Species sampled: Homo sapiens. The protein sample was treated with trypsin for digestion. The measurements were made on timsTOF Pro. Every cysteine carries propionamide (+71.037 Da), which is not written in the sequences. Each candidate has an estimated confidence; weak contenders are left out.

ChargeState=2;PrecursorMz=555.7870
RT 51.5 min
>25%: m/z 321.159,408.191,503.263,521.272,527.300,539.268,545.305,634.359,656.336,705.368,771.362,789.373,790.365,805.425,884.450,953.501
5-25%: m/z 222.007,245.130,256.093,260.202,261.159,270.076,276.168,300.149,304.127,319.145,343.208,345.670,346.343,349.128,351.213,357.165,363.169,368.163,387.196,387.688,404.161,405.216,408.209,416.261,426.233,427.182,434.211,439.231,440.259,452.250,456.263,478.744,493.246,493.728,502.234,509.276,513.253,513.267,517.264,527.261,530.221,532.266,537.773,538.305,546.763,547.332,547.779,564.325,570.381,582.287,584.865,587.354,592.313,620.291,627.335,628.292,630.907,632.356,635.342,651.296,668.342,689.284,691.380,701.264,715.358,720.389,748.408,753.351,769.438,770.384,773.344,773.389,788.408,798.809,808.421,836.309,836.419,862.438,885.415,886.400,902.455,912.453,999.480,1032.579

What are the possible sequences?
SAFGNILSCK, 0.99

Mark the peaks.
321.159 y2
363.169 b4
408.191 y3
503.263 y4-H2O
521.272 y4
634.359 y5
748.408 y6
773.389 b8-NH3
788.408 y7-NH3
805.425 y7

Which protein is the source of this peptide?
Polyadenylate-binding protein 1 (PABPC1, P11940), residues 120 to 129; number of other genes with the same peptide: 3.